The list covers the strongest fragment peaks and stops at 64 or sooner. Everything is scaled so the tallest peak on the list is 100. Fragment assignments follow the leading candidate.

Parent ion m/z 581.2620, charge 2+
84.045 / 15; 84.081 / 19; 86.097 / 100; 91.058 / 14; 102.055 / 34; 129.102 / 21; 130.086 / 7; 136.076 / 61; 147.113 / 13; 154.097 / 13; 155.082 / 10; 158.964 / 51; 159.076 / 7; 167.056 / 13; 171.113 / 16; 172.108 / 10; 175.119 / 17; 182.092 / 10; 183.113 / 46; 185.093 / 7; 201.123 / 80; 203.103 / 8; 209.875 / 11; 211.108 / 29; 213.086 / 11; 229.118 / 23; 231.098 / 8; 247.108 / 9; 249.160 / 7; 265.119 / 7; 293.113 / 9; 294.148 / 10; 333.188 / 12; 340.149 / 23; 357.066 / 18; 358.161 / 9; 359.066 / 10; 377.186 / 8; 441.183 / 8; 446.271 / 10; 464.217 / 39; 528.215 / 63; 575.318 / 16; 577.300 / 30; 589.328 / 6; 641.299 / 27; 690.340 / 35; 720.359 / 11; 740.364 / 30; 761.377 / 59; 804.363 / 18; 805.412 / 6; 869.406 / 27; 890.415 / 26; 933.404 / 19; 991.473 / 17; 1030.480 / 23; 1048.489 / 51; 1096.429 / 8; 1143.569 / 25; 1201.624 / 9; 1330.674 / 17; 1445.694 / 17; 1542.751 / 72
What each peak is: 147.113 -> y1 +K, 294.148 -> y2 +M(+15.99), 441.183 -> y3 +M(+15.99), 528.215 -> y4 +S, 641.299 -> y5 +L, 804.363 -> y6 +Y, 933.404 -> y7 +E, 229.118 -> b2 +EV, 358.161 -> b3 +E, 129.102 -> y1-H2O, 130.086 -> y1-NH3, 377.186 -> y3-CH4SO, 464.217 -> y4-CH4SO, 577.300 -> y5-CH4SO, 740.364 -> y6-CH4SO, 869.406 -> y7-CH4SO, 211.108 -> b2-H2O, 340.149 -> b3-H2O, 102.055 -> a1, 201.123 -> a2, 84.045 -> imm. E-H2O, 84.081 -> imm. K-NH3, 86.097 -> imm. L/I, 136.076 -> imm. Y
Peptide candidates:
1. EVEYLSM(+15.99)M(+15.99)K (confident)
Modifications: oxidation on M7 and oxidation on M8
Error: +0.1 ppm
Matched intensity: 49%
Protein's organism: Nitrososphaera viennensis
Residues whose order the peaks leave open: E1-V2

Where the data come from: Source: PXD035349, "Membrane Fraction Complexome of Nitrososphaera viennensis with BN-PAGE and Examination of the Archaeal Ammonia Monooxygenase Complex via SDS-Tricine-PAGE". Sample: Nitrososphaera viennensis EN76. Sample details: strain: EN76; material: membrane fraction; medium: freshwater medium with ammonium chloride and pyruvate; setting: continuous bioreactor culture; extract: n-dodecyl-beta-D-maltoside solubilised membrane proteins, gel bands. Digestion: trypsin. Data were collected on Q Exactive HF. Fragment peaks have been charge-reduced to 1+ wherever their charge could be determined.